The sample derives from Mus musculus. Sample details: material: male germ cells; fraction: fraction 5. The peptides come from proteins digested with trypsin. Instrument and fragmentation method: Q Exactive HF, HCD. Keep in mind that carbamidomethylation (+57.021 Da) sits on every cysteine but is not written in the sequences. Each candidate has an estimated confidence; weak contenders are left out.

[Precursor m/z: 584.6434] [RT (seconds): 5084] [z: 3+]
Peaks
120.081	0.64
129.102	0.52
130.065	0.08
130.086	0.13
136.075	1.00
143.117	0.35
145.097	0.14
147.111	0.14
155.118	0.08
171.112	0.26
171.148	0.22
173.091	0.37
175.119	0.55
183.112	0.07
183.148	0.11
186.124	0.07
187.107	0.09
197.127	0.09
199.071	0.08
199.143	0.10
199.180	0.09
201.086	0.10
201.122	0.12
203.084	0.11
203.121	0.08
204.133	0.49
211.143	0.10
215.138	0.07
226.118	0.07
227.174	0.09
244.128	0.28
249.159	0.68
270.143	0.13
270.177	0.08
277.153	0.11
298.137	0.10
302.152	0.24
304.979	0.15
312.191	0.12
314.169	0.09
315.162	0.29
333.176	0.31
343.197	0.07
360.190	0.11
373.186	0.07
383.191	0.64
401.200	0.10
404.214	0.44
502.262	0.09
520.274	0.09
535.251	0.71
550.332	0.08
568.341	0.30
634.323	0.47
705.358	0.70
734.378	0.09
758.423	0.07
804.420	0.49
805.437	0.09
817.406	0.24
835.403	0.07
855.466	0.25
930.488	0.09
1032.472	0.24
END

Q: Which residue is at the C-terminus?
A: That is lysine (K).

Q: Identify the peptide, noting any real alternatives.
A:
* LYTAAVDTIVAVMAEGK [99%]

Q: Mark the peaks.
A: 147.111: y1 +K; 204.133: y2 +G; 333.176: y3 +E; 404.214: y4 +A; 535.251: y5 +M; 634.323: y6 +V; 705.358: y7 +A; 804.420: y8 +V; 277.153: b2 +LY; 520.274: b5 +TAA; 734.378: b7 +VD; 835.403: b8 +T; 129.102: y1-H2O; 130.086: y1-NH3; 186.124: y2-H2O; 187.107: y2-NH3; 315.162: y3-H2O; 360.190: b3-H2O; 502.262: b5-H2O; 817.406: b8-H2O; 930.488: b9-H2O; 249.159: a2; 143.117: int. AV-CO; 145.097: int. TA-CO; 171.112: int. AV; 173.091: int. TA; 197.127: int. TI-H2O; 201.086: int. AE; 203.084: int. MA; 215.138: int. TI; 226.118: int. TAA-H2O; 244.128: int. TAA; 302.152: int. AVM; 343.197: int. TAAV; 373.186: int. AVMA; 136.075: Imm-Y

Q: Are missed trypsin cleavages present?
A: No missed sites.